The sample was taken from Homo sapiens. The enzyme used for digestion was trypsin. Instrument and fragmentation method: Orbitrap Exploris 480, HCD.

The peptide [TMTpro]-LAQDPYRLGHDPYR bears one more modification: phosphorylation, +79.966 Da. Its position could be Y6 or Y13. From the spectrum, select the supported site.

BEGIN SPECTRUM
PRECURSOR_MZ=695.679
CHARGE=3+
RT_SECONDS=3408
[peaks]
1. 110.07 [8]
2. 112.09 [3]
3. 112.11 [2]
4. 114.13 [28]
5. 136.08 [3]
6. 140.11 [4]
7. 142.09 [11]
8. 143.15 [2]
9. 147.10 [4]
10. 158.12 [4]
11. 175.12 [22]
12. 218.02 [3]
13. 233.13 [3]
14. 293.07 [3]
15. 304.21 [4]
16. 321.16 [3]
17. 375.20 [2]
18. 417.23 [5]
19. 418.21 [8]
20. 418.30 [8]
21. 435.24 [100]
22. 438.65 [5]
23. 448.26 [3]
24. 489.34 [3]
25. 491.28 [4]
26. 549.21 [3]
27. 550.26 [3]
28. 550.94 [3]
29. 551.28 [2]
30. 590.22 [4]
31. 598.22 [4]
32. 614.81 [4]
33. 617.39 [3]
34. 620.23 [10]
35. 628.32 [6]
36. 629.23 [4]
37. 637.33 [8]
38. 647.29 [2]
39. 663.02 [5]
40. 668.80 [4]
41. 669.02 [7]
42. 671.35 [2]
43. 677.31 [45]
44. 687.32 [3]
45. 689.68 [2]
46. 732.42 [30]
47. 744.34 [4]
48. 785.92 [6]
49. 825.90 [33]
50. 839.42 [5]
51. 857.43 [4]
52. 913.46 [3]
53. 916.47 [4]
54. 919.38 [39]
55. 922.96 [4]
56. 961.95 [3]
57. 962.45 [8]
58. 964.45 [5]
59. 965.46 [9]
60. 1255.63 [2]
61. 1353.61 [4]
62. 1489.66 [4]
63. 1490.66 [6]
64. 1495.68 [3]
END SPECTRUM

Agreement with y3+ at 435.24, b11++ at 825.90 and y7+ at 857.43 is found for Y6 but not for Y13. The modification is on Y6: [TMTpro]-LAQDPY[Phospho]RLGHDPYR.

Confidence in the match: 99%
Annotated peaks: 175.12 -> y1+, 435.24 -> y3+, 550.26 -> y4+, 687.32 -> y5+, 744.34 -> y6+, 857.43 -> y7+, 1353.61 -> y10+, 677.31 -> y10++, 418.30 -> b1+, 489.34 -> b2+, 617.39 -> b3+, 732.42 -> b4+, 614.81 -> b7++, 671.35 -> b8++, 825.90 -> b11++, 321.16 -> y2-NH3+, 417.23 -> y3-H2O+, 418.21 -> y3-NH3+, 839.42 -> y7-H2O+, 668.80 -> y10-NH3++, 663.02 -> parent-H3PO4+++, 689.68 -> parent-H2O+++, 110.07 -> immonium H, 112.09 -> immonium R-NH3, 136.08 -> immonium Y